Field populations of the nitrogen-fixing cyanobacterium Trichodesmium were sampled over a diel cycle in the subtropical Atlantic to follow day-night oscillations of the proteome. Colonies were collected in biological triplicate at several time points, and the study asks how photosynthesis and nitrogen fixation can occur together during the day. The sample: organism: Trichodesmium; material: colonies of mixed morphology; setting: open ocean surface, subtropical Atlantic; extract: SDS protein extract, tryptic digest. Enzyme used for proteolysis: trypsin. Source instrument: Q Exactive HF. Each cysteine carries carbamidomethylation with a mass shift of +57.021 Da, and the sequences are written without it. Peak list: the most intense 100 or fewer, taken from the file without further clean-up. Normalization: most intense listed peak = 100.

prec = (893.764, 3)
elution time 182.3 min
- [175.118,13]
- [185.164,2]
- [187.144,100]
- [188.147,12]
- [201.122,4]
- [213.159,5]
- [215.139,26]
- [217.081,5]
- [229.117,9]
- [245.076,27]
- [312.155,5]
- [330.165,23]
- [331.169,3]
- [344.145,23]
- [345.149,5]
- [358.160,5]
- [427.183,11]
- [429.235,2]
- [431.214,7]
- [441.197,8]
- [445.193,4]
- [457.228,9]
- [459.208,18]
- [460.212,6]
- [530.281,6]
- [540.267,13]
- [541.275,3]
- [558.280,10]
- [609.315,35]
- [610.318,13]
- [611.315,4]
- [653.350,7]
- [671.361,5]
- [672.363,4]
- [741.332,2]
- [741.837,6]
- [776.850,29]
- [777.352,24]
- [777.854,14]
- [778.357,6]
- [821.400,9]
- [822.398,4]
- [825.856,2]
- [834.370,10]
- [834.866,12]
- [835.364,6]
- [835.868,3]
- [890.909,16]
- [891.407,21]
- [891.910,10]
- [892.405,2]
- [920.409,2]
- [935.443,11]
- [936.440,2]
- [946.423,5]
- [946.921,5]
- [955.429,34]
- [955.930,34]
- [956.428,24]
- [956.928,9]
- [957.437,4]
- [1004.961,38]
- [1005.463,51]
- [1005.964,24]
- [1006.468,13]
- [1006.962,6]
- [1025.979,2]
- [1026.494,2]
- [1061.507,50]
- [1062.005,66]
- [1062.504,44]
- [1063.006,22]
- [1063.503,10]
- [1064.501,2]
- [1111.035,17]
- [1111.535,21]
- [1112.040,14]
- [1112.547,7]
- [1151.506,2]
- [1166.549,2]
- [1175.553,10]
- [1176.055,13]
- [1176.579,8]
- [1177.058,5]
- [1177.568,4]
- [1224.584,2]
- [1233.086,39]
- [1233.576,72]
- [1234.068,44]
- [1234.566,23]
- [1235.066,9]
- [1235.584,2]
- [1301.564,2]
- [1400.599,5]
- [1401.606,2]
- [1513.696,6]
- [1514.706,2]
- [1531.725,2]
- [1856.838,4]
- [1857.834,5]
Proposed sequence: no reliable match